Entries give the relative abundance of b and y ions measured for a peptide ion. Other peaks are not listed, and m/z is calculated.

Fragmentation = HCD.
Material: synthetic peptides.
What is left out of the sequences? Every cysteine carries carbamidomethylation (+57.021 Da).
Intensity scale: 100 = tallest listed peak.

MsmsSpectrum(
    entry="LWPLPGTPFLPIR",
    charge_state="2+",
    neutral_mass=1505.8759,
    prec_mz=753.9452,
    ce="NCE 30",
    ms2=[(175.119,2,"y1"),(300.171,32,"b2"),(371.734,5,"y6^2"),(385.256,5,"y3"),(397.223,12,"b3"),(422.258,3,"y7^2"),(498.340,2,"y4"),(499.295,43,"y9^2"),(510.307,2,"b4"),(555.837,4,"y10^2"),(604.364,4,"y11^2"),(645.408,2,"y5"),(697.403,4,"y12^2"),(742.461,29,"y6"),(843.509,3,"y7"),(900.530,7,"y8"),(997.583,100,"y9"),(1110.667,6,"y10"),(1207.720,44,"y11")]
)

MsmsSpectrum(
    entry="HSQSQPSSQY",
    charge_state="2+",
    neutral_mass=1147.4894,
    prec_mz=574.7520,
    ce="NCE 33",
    ms2=[(182.081,17,"y1"),(225.098,8,"b2"),(284.627,7,"b5^2"),(310.140,8,"y2"),(333.154,5,"b6^2"),(353.157,11,"b3"),(376.670,9,"b7^2"),(397.172,5,"y3"),(440.189,10,"b4"),(568.247,100,"b5"),(581.257,28,"y5"),(665.300,3,"b6"),(752.332,19,"b7"),(839.364,9,"b8"),(967.423,12,"b9")]
)

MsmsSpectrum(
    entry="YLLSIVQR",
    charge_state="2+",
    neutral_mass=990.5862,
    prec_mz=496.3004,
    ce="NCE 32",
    ms2=[(175.119,9,"y1"),(277.155,28,"b2"),(303.178,3,"y2"),(390.239,2,"b3"),(402.246,11,"y3"),(515.330,12,"y4"),(602.362,57,"y5"),(715.446,100,"y6"),(828.530,11,"y7")]
)

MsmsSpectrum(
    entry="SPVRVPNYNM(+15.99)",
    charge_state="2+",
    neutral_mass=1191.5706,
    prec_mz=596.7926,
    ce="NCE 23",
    ms2=[(166.053,54,"y1"),(185.092,6,"b2"),(280.096,53,"y2"),(284.160,8,"b3"),(375.716,2,"b7^2"),(440.262,26,"b4"),(443.159,18,"y3"),(457.248,8,"b8^2"),(504.750,3,"y8^2"),(514.270,21,"b9^2"),(539.330,100,"b5"),(553.277,11,"y9^2"),(557.202,5,"y4"),(636.383,6,"b6"),(654.255,73,"y5"),(750.426,28,"b7"),(753.324,14,"y6"),(909.425,12,"y7"),(913.489,47,"b8"),(1008.493,5,"y8"),(1027.532,42,"b9")]
)

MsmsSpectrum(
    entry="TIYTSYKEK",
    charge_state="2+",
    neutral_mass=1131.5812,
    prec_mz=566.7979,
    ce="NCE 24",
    ms2=[(147.113,4,"y1"),(215.139,36,"b2"),(378.202,5,"b3"),(459.732,30,"y7^2"),(479.250,3,"b4"),(516.274,7,"y8^2"),(654.346,7,"y5"),(755.393,21,"y6"),(918.457,100,"y7"),(986.483,3,"b8")]
)

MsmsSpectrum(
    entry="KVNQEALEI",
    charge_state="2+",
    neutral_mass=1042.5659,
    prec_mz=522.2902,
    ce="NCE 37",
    ms2=[(132.102,100,"y1"),(228.171,6,"b2"),(235.640,1,"b4^2"),(261.145,7,"y2"),(300.161,11,"b5^2"),(335.680,3,"b6^2"),(342.214,9,"b3"),(456.743,4,"b8^2"),(470.272,19,"b4"),(599.315,49,"b5"),(670.352,80,"b6"),(783.436,41,"b7"),(912.479,10,"b8")]
)

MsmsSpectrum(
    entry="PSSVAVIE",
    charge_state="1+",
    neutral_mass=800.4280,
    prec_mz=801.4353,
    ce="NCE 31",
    ms2=[(185.092,7,"b2"),(261.145,7,"y2"),(272.124,24,"b3"),(371.193,26,"b4"),(442.230,100,"b5"),(541.298,67,"b6"),(654.382,9,"b7")]
)